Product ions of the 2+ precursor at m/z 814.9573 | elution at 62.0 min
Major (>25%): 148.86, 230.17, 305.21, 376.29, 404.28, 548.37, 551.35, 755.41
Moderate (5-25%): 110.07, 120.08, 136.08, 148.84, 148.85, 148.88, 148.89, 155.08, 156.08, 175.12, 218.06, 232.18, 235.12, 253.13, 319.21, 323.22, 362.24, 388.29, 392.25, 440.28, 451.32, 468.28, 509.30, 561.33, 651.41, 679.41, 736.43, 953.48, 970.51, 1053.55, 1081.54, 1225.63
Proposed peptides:
#1 (+304.21)-VFQGC(+57.02)GQPK(+304.21) 0.99
Modified residues: a TMTpro tag on the N-terminus, carbamidomethylation on C5 and a TMTpro tag on K9; Monoisotopic mass: 1627.9001 Da; Explained intensity: 47%; Protein match: Glypican-6 (Gpc6, Q9R087); Measured neutral mass: 1627.900 Da
Peak identities:
mz,ion
548.37,y2+
305.21,cleaved tag
404.28,b1+
376.29,a1+
551.35,b2+
1081.54,b7+
451.32,y1+
679.41,b3+
1225.63,y8+
953.48,b6+
1053.55,a7+
736.43,b4+
651.41,a3+
120.08,imm(F)

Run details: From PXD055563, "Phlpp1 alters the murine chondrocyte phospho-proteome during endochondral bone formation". Organism(s): Mus musculus. Conditions of this sample: material: chondrocytes; extract: total protein (unenriched); fraction: 03. The enzyme used for digestion was trypsin. Spectra from Orbitrap Fusion Lumos.